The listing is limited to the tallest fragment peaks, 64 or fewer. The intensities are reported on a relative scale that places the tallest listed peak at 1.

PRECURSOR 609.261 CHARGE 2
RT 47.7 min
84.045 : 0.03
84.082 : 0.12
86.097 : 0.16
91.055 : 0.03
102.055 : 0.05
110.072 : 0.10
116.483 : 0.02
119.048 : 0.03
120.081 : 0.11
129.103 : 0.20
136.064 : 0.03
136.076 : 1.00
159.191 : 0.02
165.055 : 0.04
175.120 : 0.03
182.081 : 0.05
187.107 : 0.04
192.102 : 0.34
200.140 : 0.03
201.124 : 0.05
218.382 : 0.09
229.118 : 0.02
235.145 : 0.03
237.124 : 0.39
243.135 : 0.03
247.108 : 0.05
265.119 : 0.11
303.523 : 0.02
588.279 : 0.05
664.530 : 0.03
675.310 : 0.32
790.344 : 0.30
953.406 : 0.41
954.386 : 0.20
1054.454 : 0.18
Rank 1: YTYDSYYSR [high, 99%]
PTMs: none
Chemical formula: C56H72N12O19
Calculated monoisotopic mass: 1216.5037 Da
From protein: NK-tumor recognition protein (NKTR, P30414)
Location: 1402-1410
Taxon: Homo sapiens
Measured neutral mass: 1216.507 Da
Order not fixed by the main ion series: Y6-S8
Peaks accounted for: 175.120 y1, 588.279 y4, 675.310 y5, 790.344 y6, 953.406 y7, 1054.454 y8, 265.119 b2, 247.108 b2-H2O, 237.124 a2, 136.076 imm. Y

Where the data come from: The biological material was derived from Homo sapiens. The sample: extract: MHC class I immunoprecipitated peptides. Note that the peptides were measured with no protease digestion. Measurements were performed with orbitrap as the instrument.